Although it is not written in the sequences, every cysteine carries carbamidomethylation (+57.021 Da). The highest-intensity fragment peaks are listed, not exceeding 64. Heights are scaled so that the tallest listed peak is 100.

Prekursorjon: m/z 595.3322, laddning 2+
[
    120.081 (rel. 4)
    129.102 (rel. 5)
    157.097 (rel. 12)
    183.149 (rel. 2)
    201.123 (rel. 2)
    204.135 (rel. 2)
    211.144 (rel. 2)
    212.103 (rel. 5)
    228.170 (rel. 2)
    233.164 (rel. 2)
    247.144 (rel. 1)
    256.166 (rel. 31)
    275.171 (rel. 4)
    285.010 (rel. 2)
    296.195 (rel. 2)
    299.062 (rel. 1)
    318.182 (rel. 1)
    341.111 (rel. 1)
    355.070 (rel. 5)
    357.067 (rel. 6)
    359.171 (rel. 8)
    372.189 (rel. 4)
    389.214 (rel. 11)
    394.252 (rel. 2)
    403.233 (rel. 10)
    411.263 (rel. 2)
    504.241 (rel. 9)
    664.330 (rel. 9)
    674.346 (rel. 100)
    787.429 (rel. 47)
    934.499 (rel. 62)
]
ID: [Carbamyl]-LVFLGLDNAGK, probability 0.85 or something else, probability 0.15
Theoretical neutral mass: 1188.6503 Da; Precursor error: -0.4 ppm; Backbone bonds with an ion: 8 of 10
Peak annotations: [(204.135, "y(2)"), (275.171, "y(3)"), (389.214, "y(4)"), (504.241, "y(5)"), (674.346, "y(7)"), (787.429, "y(8)"), (934.499, "y(9)"), (157.097, "b(1)"), (256.166, "b(2)"), (403.233, "b(3)"), (372.189, "y(4)-NH3"), (129.102, "a(1)"), (228.170, "a(2)"), (247.144, "internal VF"), (318.182, "internal FLG"), (120.081, "immonium F")]

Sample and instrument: Species: Homo sapiens. Sample conditions: clinical group: ovarian cancer metastasis; extract: ECM enrichment, urea solubilization, trypsin digest. The peptides come from proteins digested with trypsin. Acquisition was done on Q Exactive.